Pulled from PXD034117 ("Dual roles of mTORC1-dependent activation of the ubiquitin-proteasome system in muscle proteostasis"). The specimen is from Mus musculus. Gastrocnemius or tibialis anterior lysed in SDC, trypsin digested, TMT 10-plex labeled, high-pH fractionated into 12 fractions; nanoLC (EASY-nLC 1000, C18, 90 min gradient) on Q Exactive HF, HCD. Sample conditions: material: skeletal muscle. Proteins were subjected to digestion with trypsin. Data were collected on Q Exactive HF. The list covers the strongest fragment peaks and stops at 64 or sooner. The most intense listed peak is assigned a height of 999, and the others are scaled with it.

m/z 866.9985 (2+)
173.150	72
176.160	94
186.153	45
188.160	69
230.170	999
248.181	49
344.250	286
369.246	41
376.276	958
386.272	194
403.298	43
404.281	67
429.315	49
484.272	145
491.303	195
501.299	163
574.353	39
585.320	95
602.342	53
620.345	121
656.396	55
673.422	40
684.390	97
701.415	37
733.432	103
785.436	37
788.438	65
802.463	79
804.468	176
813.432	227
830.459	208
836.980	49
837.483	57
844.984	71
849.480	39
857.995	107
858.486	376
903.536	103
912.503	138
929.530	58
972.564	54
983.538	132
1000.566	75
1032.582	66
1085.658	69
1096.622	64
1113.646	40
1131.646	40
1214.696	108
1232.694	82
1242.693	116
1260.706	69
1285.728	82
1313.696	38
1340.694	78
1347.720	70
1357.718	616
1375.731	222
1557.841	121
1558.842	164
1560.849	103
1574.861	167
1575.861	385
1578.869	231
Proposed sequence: (+229.16)-RDTVEVALEDK(+229.16) - high
Mods: a TMT 6/10/11-plex tag on the N-terminus and a TMT 6/10/11-plex tag on K11
Elemental formula: C69[13C]8H131N17[15N]2O25
Backbone bonds with an ion: 10 of 10
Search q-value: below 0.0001
Order taken from the database: none
Ions assigned: 230.17 (whole tag); 376.28 (y1); 386.27 (b1); 484.27 (b2-NH3); 491.30 (y2); 501.30 (b2); 574.35 (a3); 585.32 (b3-NH3); 602.34 (b3); 620.35 (y3); 673.42 (a4); 684.39 (b4-NH3); 701.42 (b4); 733.43 (y4); 802.46 (a5); 804.47 (y5); 813.43 (b5-NH3); 830.46 (b5); 858.00 (parent-H2O²⁺); 858.49 (parent-NH3²⁺); 903.54 (y6); 912.50 (b6-NH3); 929.53 (b6); 972.56 (a7); 983.54 (b7-NH3); 1000.57 (b7); 1032.58 (y7); 1085.66 (a8); 1096.62 (b8-NH3); 1113.65 (b8); 1131.65 (y8); 1214.70 (a9); 1232.69 (y9); 1242.69 (b9); 1340.69 (b10-NH3); 1347.72 (y10); 1357.72 (b10)